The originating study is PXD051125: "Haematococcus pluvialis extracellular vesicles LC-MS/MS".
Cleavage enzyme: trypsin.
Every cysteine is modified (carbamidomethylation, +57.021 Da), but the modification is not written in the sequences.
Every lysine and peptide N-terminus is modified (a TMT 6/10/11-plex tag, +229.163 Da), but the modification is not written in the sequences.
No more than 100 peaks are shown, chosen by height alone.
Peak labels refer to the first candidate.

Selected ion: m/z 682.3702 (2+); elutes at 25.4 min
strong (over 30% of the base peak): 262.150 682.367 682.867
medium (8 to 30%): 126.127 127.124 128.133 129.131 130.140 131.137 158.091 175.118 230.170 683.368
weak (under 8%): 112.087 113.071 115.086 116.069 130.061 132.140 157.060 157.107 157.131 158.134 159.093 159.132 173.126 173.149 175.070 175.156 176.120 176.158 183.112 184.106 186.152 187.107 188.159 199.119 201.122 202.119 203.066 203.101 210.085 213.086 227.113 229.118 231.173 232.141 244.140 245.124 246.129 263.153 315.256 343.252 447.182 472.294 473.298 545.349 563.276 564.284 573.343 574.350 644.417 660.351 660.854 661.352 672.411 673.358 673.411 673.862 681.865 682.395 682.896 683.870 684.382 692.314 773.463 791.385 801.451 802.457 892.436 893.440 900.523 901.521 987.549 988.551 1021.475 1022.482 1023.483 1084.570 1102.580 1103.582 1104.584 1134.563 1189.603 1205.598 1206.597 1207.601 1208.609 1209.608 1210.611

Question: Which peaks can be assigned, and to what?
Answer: 175.118 -> y(1), 262.150 -> y(2), 563.276 -> y(5), 692.314 -> y(6), 791.385 -> y(7), 892.436 -> y(8), 1021.475 -> y(9), 343.252 -> b(1), 472.294 -> b(2), 573.343 -> b(3), 672.411 -> b(4), 801.451 -> b(5), 900.523 -> b(6), 987.549 -> b(7), 1102.580 -> b(8), 1189.603 -> b(9), 157.107 -> y(1)-H2O, 158.091 -> y(1)-NH3, 244.140 -> y(2)-H2O, 245.124 -> y(2)-NH3, 447.182 -> y(4)-NH3, 1084.570 -> b(8)-H2O, 315.256 -> a(1), 545.349 -> a(3), 644.417 -> a(4), 673.358 -> precursor-H2O 2+, 682.367 -> precursor 2+, 173.126 -> internal TV-CO, 175.070 -> internal SD-CO, 183.112 -> internal TV-H2O, 187.107 -> internal VS, 201.122 -> internal TV, 203.066 -> internal SD, 229.118 -> internal VE, 112.087 -> immonium R-NH3, 230.170 -> tag ion, 126.127 -> reporter, 127.124 -> reporter, 128.133 -> reporter, 129.131 -> reporter, 130.140 -> reporter, 131.137 -> reporter, 132.140 -> reporter 13C, 159.093 -> y(1)-NH3 13C, 176.120 -> y(1) 13C, 231.173 -> tag ion 13C, 246.129 -> y(2)-NH3 13C, 263.153 -> y(2) 13C, 473.298 -> b(2) 13C, 564.284 -> y(5) 13C, 574.350 -> b(3) 13C, 673.411 -> b(4) 13C, 673.862 -> precursor-H2O 2+ 13C, 682.867 -> precursor 2+ 13C, 683.368 -> precursor 2+ 13C2, 683.870 -> precursor 2+ 13C3, 802.457 -> b(5) 13C, 893.440 -> y(8) 13C, 901.521 -> b(6) 13C, 988.551 -> b(7) 13C, 1022.482 -> y(9) 13C, 1023.483 -> y(9) 13C2, 1103.582 -> b(8) 13C, 1104.584 -> b(8) 13C2

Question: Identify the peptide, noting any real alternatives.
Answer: LETVEVSDSR - near certain, 99%

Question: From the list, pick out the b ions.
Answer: b1, b2, b3, b4, b5, b6, b7, b8 and b9.

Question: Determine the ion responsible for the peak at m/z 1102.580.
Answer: m/z 1102.580 represents b(8), namely the first 8 residues (LETVEVSD), charge 1+.

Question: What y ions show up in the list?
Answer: y1, y2, y5, y6, y7, y8 and y9.

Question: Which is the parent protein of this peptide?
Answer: Uncharacterized protein (HaLaN_08686, A0A699YRQ7, Haematococcus lacustris), residues 274 to 283; the same sequence is also encoded elsewhere (other genes: 1).